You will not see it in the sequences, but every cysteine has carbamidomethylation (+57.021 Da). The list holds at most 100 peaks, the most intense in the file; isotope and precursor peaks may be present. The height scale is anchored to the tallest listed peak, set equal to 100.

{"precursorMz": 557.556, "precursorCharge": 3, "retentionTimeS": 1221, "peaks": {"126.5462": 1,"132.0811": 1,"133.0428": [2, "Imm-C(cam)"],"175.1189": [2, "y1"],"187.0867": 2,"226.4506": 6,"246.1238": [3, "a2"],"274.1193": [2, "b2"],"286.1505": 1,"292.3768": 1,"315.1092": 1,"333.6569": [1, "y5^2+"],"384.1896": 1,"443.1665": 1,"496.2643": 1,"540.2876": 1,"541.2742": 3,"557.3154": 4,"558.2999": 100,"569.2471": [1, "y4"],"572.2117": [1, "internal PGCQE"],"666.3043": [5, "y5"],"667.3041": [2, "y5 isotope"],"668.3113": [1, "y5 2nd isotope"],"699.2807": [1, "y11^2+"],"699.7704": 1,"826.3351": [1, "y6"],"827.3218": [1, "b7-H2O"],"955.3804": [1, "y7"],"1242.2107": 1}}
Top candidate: SWPGCQECPACYR
Estimated confidence: near certain, 99%
Mods: only the fixed ones
Chemical formula: C69H99N21O22S3
Theoretical neutral mass: 1669.6436 Da
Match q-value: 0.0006

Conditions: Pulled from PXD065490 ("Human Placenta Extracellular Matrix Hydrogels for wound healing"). This sample is of Homo sapiens origin. Proteolytic enzyme: trypsin. The measurements were made on Orbitrap Exploris 480.